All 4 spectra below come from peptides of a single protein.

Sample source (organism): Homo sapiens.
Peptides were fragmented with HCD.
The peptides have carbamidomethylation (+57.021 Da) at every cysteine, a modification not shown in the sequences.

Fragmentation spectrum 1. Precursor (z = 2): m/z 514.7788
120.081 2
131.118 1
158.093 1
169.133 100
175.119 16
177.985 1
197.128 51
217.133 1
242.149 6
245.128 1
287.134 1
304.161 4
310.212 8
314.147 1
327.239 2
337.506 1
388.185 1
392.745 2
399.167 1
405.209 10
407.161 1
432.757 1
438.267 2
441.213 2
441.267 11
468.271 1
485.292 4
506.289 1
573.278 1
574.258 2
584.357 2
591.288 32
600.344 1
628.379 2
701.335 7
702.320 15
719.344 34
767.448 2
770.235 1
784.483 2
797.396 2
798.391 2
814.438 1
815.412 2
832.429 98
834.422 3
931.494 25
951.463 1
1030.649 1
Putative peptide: PVLQWTER
How sure: 0.99
Not ruled out: nothing close
Ion assignments: y1 = 175.119, y2 = 304.161, y3 = 405.209, y4 = 591.288, y5 = 719.344, y6 = 832.429, y7 = 931.494, b2 = 197.128, b3 = 310.212, b4 = 438.267, y1-NH3 = 158.093, y2-NH3 = 287.134, y3-NH3 = 388.185, y4-H2O = 573.278, y4-NH3 = 574.258, y5-H2O = 701.335, y5-NH3 = 702.320, a2 = 169.133, internal-LQ = 242.149

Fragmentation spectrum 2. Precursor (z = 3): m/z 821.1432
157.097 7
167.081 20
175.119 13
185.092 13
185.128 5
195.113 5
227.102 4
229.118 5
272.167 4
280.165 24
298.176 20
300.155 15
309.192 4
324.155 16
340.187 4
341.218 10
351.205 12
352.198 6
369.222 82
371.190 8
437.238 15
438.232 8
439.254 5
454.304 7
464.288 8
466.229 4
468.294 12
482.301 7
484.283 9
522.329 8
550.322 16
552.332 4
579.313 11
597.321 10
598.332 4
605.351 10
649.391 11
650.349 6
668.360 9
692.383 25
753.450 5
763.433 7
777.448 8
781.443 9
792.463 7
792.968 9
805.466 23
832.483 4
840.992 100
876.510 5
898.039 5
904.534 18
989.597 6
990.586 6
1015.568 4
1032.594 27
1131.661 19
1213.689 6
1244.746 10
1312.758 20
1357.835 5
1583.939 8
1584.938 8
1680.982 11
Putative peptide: PSLALDALPPELLVQVLSHVPPR
How sure: 0.99
Not ruled out: nothing close
Ion assignments: y1 = 175.119, y3 = 369.222, y4 = 468.294, y5 = 605.351, y6 = 692.383, y7 = 805.466, y8 = 904.534, y9 = 1032.594, y10 = 1131.661, y11 = 1244.746, y12 = 1357.835, y14^2 = 792.463, y15 = 1680.982, y15^2 = 840.992, b2 = 185.092, b3 = 298.176, b5 = 482.301, b6 = 597.321, b7 = 668.360, b8 = 781.443, y3-NH3 = 352.198, y9-NH3 = 1015.568, y15-NH3^2 = 832.483, b2-H2O = 167.081, b3-H2O = 280.165, b4-H2O = 351.205, b5-H2O = 464.288, b6-H2O = 579.313, b7-H2O = 650.349, b8-H2O = 763.433, b13-H2O = 1312.758, a2 = 157.097, a5 = 454.304, a8 = 753.450, internal-LA = 185.128, internal-PP = 195.113, internal-PE = 227.102, internal-LD = 229.118, internal-ALD = 300.155, internal-PPE = 324.155, internal-PEL = 340.187, internal-LVQ = 341.218, internal-ALDA = 371.190, internal-LPPE = 437.238, internal-PPELL = 550.322, internal-PPELLV = 649.391, y14^2 13C = 792.968

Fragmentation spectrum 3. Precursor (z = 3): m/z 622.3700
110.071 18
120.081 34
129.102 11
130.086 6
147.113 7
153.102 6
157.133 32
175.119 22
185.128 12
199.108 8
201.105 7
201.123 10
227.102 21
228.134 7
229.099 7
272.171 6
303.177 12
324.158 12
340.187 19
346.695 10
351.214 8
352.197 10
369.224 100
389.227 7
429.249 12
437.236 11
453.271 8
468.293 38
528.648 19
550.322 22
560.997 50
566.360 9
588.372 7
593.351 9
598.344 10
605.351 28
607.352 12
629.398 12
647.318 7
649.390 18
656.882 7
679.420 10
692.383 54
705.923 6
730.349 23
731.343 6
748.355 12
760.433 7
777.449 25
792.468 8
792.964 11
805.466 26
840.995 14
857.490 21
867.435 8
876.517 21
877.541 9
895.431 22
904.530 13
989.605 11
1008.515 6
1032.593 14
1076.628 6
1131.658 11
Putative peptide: ALPPELLVQVLSHVPPR
How sure: 0.99
Not ruled out: nothing close
Ion assignments: y1 = 175.119, y2 = 272.171, y3 = 369.224, y4 = 468.293, y5 = 605.351, y5^2 = 303.177, y6 = 692.383, y6^2 = 346.695, y7 = 805.466, y8 = 904.530, y9 = 1032.593, y10 = 1131.658, y12^2 = 679.420, y14^2 = 792.468, y14^3 = 528.648, y15^2 = 840.995, y15^3 = 560.997, b2 = 185.128, y3-H2O = 351.214, y3-NH3 = 352.197, a2 = 157.133, internal-PE-CO = 199.108, internal-LS = 201.123, internal-PE = 227.102, internal-VQ = 228.134, internal-PEL = 340.187, internal-LPPE = 437.236, internal-PELL = 453.271, internal-PPELL = 550.322, internal-PPELLV = 649.390, imm H = 110.071, y14^2 13C = 792.964

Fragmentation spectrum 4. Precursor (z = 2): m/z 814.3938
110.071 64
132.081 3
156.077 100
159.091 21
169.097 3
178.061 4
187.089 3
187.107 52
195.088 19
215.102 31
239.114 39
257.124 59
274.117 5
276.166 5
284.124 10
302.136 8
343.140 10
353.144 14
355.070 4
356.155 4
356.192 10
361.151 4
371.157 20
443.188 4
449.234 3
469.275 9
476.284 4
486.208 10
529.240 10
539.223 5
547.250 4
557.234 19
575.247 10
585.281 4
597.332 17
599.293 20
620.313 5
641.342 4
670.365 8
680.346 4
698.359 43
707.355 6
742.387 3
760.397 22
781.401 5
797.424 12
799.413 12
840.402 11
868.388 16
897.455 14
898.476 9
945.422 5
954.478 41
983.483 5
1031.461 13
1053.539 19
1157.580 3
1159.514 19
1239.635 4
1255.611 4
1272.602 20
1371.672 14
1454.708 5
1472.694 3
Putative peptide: DVSSWVGHYGALVTH
How sure: 0.99
Not ruled out: nothing close
Ion assignments: y1 = 156.077, y2 = 257.124, y3 = 356.192, y4 = 469.275, y6 = 597.332, y7 = 760.397, y8 = 897.455, y8^2 = 449.234, y9 = 954.478, y10 = 1053.539, y11 = 1239.635, y11^2 = 620.313, y13^2 = 707.355, b2 = 215.102, b3 = 302.136, b5 = 575.247, b8 = 868.388, b9 = 1031.461, b11 = 1159.514, b12 = 1272.602, b13 = 1371.672, b14 = 1472.694, y2-H2O = 239.114, y7-H2O = 742.387, b3-H2O = 284.124, b4-H2O = 371.157, b5-H2O = 557.234, b14-H2O = 1454.708, a2 = 187.107, a5 = 547.250, a8 = 840.402, internal-GH = 195.088, internal-SW = 274.117, internal-SSW-H2O = 343.140, internal-SSW = 361.151, imm H = 110.071, imm W = 159.091

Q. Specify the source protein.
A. F-box only protein 17 (FBXO17, Q96EF6).

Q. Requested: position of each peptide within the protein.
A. PSLALDALPPELLVQVLSHVPPR (14-36), ALPPELLVQVLSHVPPR (20-36), PVLQWTER (220-227), DVSSWVGHYGALVTH (254-268).

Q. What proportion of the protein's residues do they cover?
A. Together they cover 46 out of 278 residues (17%).